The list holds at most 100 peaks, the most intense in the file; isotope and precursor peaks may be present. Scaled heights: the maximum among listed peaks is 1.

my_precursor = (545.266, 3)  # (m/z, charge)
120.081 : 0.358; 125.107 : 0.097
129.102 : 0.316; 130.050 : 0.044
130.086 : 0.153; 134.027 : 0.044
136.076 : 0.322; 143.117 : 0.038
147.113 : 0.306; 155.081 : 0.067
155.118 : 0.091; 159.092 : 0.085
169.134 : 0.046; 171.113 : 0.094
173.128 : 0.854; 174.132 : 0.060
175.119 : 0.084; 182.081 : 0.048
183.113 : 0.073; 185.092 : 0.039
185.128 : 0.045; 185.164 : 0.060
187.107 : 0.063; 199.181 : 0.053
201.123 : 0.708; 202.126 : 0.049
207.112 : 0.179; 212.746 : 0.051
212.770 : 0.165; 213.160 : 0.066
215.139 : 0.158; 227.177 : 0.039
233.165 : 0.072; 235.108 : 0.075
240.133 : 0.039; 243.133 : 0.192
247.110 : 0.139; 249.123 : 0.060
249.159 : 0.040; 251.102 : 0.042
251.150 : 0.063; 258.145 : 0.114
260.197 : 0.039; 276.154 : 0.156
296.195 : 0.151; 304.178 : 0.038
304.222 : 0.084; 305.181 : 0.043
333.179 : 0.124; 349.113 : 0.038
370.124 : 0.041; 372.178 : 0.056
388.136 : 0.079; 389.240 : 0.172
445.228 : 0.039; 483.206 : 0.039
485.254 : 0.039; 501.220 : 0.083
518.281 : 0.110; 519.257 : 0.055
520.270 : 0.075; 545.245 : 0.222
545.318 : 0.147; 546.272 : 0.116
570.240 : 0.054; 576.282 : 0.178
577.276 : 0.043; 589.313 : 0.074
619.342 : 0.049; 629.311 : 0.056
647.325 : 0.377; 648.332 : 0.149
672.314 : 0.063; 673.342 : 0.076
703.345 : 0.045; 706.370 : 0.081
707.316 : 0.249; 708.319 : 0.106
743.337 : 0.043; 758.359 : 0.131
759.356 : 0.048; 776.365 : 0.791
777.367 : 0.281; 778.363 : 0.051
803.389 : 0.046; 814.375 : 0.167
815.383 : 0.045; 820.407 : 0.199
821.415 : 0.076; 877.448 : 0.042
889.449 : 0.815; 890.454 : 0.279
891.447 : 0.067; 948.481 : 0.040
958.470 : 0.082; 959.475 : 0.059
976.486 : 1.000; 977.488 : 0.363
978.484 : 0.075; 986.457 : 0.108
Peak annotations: 147.113 is y_1+ +K; 276.154 is y_2+ +E; 333.179 is y_3+ +G; 519.257 is y_4+ +W; 576.282 is y_5+ +G; 707.316 is y_6+ +M; 820.407 is y_7+ +I; 948.481 is y_8+ +Q; 235.108 is b_2+ +AY; 485.254 is b_4+ +IH; 243.133 is b_4++; 814.375 is b_7+ +SNQ; 129.102 is y_1-H2O+; 130.086 is y_1-NH3+; 258.145 is y_2-H2O+; 803.389 is y_7-NH3+; 207.112 is a_2+; 136.076 is Y immonium; 159.092 is W immonium; 708.319 is y_6+ M+1; 815.383 is b_7+ M+1; 821.415 is y_7+ M+1
Candidate: AYIHSNQIMGWGEK [99%]
Monoisotopic mass: 1632.7719 Da
Intensity explained: 23%
Bond coverage: 10 of 13
Precursor neutral mass: 1632.776 Da
Residues whose order the peaks leave open: A1-Y2, I3-H4, S5-N6

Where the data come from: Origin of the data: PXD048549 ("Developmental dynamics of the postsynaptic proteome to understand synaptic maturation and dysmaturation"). The study covers Callithrix jacchus and Mus musculus. Experimental condition: health: normal; time: adult; extract: postsynaptic density fraction. enzyme=trypsin. MS2 spectra: HCD, acquired on Q Exactive HF-X.